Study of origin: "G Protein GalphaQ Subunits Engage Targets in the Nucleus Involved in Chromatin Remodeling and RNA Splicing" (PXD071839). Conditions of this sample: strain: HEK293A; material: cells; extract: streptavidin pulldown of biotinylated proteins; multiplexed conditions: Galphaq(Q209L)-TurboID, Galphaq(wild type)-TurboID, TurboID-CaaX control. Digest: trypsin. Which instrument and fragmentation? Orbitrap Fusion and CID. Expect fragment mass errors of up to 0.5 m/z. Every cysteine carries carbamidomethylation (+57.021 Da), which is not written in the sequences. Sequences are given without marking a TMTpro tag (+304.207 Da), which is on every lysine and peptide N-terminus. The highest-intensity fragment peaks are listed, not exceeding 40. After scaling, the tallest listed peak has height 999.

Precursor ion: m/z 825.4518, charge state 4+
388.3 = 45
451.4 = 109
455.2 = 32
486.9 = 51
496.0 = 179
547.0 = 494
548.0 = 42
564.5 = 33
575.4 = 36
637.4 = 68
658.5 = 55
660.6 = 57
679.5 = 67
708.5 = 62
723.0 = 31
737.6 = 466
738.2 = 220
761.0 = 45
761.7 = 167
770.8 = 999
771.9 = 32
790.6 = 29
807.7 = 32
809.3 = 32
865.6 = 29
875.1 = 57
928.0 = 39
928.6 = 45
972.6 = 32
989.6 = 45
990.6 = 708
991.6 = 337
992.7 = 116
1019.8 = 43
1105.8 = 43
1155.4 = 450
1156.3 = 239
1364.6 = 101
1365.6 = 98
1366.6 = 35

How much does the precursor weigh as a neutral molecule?
3297.778 Da, obtained as 4 × (m/z − 1.00728).

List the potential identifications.
* GDVDVSLPEVEGEM(+15.99)KVPDVDIK - confident

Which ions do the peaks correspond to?
451.4 is y1, 496.0 is y6++ or b7++, 564.5 is y2, 679.5 is y3, 723.0 is b11++, 738.2 is y14+++, 761.7 is y8++, 770.8 is y15+++, 790.6 is b5, 928.0 is y11++, 990.6 is y6 or b7, 1105.8 is b15++, 1155.4 is y15++ or b16++

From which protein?
Neuroblast differentiation-associated protein AHNAK (AHNAK, Q09666), residues 1339 to 1360.

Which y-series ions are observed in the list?
y1, y2, y3, y8, y11, y14 and y15.